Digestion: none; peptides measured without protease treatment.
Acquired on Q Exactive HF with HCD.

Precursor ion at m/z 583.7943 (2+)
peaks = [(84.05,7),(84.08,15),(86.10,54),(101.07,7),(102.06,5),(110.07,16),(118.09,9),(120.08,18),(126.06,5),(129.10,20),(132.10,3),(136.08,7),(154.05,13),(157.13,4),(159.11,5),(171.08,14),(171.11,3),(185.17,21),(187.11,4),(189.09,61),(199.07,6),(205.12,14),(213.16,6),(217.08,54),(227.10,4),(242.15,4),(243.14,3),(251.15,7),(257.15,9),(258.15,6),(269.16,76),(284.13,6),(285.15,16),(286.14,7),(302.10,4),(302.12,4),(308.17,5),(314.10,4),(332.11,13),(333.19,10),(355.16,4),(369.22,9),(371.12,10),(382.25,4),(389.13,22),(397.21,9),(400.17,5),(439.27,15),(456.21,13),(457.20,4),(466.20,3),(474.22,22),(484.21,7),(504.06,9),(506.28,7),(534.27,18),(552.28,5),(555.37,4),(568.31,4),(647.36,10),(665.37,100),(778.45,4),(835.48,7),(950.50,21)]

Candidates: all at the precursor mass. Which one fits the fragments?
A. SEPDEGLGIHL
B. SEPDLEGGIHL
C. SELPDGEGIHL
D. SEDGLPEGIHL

Option: D; peptide: SEDGLPEGIHL. Count of matched b and y ions: 6 for A, 6 for B, 7 for C and 13 for D.

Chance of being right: 0.99
What each peak is:
665.37 → y6
269.16 → y2
189.09 → a2
86.10 → immonium L/I
217.08 → b2
389.13 → b4
950.50 → y9
534.27 → internal PEGIH
110.07 → immonium H
439.27 → y4
332.11 → b3
371.12 → b4-H2O
647.36 → y6-H2O
333.19 → y6^2+
397.21 → internal GLPE
251.15 → y2-H2O
835.48 → y8
286.14 → internal DGL
84.05 → immonium E-H2O
484.21 → b5-H2O
284.13 → internal PEG
199.07 → b2-H2O
102.06 → immonium E
308.17 → internal GIH
314.10 → b3-H2O
302.10 → internal EDG
568.31 → y5
382.25 → y3
227.10 → internal PE
778.45 → y7
132.10 → y1
171.11 → internal GL